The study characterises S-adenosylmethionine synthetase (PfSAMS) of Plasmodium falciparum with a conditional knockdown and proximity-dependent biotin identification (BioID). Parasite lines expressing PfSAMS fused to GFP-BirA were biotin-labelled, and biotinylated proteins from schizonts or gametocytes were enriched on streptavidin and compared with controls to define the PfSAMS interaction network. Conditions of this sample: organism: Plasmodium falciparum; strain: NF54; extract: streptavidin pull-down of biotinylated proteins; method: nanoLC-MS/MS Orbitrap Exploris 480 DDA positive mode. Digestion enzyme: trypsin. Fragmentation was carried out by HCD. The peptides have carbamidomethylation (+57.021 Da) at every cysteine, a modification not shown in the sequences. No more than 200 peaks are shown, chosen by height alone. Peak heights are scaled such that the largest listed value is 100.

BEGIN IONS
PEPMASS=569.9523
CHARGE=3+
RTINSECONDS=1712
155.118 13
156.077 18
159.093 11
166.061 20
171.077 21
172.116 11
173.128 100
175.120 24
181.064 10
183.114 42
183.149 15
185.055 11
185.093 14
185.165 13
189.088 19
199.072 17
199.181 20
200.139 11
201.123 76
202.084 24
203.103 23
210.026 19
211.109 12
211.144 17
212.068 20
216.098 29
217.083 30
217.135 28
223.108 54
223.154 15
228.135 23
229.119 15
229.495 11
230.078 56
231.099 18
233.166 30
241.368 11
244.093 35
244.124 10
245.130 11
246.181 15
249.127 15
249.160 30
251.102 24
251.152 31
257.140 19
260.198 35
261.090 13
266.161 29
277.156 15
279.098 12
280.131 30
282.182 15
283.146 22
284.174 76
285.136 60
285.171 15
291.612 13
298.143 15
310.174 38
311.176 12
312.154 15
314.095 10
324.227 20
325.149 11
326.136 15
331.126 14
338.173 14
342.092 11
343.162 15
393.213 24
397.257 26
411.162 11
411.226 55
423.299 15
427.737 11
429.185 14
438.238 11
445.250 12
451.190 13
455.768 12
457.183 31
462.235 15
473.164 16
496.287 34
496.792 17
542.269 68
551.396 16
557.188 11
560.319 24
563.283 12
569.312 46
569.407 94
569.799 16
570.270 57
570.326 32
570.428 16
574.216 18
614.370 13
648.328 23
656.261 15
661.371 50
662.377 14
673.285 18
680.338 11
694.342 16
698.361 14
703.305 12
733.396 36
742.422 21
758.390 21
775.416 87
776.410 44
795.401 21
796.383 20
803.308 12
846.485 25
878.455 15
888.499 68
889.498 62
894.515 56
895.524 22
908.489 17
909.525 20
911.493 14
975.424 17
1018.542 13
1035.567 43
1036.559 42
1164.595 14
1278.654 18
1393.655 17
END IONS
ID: VTNDNEFLNTYLHK
Match probability: 0.99
Modified residues: none; Precursor error: +5.1 ppm; Share of listed intensity explained: 27%; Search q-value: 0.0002; Neutral mass: 1706.835 Da; Order taken from the database: V1-T2, N3-D4, H13-K14
Assignments:
284.174: y2
397.257: y3
560.319: y4
661.371: y5
775.416: y6
888.499: y7
1035.567: y8
1164.595: y9
1278.654: y10
201.123: b2
673.285: b6
266.161: y2-H2O
758.390: y6-NH3
1018.542: y8-NH3
796.383: y13-NH3(2+)
183.114: b2-H2O
298.143: b3-NH3
656.261: b6-NH3
173.128: a2
331.126: TND internal
473.164: NDNE internal
662.377: y5 M+1
889.498: y7 M+1